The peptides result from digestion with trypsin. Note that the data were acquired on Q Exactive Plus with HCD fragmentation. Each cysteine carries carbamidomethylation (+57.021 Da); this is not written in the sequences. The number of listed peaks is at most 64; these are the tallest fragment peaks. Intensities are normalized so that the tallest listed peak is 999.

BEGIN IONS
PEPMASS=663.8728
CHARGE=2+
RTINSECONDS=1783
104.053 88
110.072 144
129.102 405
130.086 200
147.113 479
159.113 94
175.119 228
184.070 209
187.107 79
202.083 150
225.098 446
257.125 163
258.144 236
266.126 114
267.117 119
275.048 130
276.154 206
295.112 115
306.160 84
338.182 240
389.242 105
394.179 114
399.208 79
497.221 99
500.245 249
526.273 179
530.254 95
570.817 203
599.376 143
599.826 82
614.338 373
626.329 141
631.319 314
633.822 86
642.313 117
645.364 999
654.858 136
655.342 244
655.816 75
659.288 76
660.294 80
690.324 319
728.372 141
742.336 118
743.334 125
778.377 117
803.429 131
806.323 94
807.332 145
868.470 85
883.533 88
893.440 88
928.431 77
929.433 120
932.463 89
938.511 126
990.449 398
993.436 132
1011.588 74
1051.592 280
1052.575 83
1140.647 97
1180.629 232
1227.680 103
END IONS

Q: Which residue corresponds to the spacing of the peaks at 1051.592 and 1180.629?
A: The interval measures 129.037 and matches glutamate (E), residue mass 129.043.

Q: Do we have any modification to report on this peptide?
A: No.

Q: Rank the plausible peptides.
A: VSEQQRPLLEK
How sure: 99%

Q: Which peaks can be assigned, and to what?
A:
m/z 147.113: y1 +K
m/z 276.154: y2 +E
m/z 389.242: y3 +L
m/z 599.376: y5 +PL
m/z 883.533: y7 +QR
m/z 1011.588: y8 +Q
m/z 1140.647: y9 +E
m/z 570.817: y9^2
m/z 1227.680: y10 +S
m/z 614.338: y10^2
m/z 187.107: b2 +VS
m/z 728.372: b6
m/z 938.511: b8 +PL
m/z 1051.592: b9 +L
m/z 1180.629: b10 +E
m/z 129.102: y1-H2O
m/z 130.086: y1-NH3
m/z 258.144: y2-H2O
m/z 159.113: a2
m/z 654.858: parent-H2O^2
Apparently also in the isolation window: GSGMSVM[Oxidation]EMSHR (2+), giving y1 175.119, b3 202.083, y3 399.208, y4 530.254, y5 659.288, y6 806.323